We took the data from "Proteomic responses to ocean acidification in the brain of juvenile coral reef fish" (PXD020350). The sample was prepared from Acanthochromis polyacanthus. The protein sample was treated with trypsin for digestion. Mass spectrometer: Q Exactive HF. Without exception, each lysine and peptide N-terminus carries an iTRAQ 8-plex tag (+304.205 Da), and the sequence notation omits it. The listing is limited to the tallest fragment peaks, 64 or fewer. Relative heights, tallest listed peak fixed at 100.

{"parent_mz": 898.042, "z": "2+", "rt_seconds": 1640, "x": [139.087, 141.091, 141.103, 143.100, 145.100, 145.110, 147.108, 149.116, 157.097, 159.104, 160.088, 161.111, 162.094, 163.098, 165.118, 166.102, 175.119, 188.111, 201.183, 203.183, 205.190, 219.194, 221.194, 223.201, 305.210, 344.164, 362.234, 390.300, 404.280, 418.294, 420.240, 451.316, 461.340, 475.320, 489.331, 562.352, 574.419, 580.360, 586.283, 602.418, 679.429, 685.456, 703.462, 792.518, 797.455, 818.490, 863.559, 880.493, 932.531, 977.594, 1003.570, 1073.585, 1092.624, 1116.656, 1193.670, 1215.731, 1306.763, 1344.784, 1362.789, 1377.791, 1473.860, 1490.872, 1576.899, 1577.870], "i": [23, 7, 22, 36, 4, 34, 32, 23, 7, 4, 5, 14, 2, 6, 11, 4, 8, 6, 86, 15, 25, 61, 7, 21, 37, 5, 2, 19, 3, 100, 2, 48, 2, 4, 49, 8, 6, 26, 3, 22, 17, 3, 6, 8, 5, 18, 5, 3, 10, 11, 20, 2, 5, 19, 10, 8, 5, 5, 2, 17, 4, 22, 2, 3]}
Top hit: IALTDNALVEK
Confidence: high, 99%
Other contenders: nothing close
Mods: only the fixed ones
Chemical formula: C66[13C]14H139N19[15N]2O24
Calculated mass: 1794.0712 Da
Explained intensity: 48%
Backbone bonds with an ion: 10 of 10
Protein match: Large ribosomal subunit protein uL30 (A0A3Q1F2M4)
Position in protein: 164-174
Residues whose order the peaks leave open: none
Marked peaks: {"y1": 451.316, "y2": 580.360, "y3": 679.429, "y4": 792.518, "y5": 863.559, "y6": 977.594, "y7": 1092.624, "y8": 1193.670, "y9": 1306.763, "y10": 1377.791, "b1": 418.294, "b2": 489.331, "b3": 602.418, "b4": 703.462, "b5": 818.490, "b6": 932.531, "b7": 1003.570, "b8": 1116.656, "b9": 1215.731, "b10": 1344.784, "y2-H2O": 562.352, "b4-H2O": 685.456, "a1": 390.300, "a2": 461.340, "a3": 574.419, "whole tag": 305.210}